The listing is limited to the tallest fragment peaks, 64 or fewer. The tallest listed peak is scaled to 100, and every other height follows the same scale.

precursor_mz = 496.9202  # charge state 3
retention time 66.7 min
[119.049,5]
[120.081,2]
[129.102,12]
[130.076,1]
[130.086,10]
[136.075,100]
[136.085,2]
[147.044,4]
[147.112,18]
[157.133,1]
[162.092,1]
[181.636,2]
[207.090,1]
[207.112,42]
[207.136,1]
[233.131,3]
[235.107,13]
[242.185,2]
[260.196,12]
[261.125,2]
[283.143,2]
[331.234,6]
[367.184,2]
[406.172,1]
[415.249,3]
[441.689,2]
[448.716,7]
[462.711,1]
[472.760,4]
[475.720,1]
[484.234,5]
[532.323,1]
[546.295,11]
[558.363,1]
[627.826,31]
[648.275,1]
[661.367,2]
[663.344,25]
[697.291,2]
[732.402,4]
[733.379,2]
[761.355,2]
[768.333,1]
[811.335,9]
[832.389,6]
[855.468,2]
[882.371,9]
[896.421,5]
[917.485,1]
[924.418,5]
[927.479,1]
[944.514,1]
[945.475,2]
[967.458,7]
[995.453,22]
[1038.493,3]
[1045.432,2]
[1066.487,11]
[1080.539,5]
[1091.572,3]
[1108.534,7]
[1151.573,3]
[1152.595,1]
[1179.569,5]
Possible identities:
1. YAYFDRDNIALK, probability 99%
PTMs: none
Monoisotopic mass: 1487.7409 Da
Precursor error: -1.4 ppm
Bonds covered: 10 of 11
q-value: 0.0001
Neutral mass: 1487.739 Da
Annotation: 136.08 Y immonium; 207.11 a2; 627.83 y10²⁺; 663.34 y11²⁺; 147.11 y1; 235.11 b2; 260.20 y2; 129.10 y1-H2O; 546.30 y9²⁺; 130.09 y1-NH3; 331.23 y3; 472.76 y8²⁺; 415.25 y7²⁺; 1091.57 y9; 120.08 F immonium; 1045.43 b8; 242.19 y2-H2O; 944.51 y8; 558.36 y5; 927.48 y8-NH3

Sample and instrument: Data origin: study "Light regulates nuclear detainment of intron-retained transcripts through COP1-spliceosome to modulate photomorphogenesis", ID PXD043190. Sample species: Arabidopsis thaliana. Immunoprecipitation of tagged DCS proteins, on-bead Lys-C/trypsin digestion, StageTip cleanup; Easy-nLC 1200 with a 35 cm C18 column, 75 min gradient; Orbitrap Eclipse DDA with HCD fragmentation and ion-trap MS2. Sample conditions: genotype: DCS1 overexpression (YFP tag); treatment: immunoprecipitation bait DCS1 (YFP tag). The protease here was trypsin. Fragmentation method: HCD.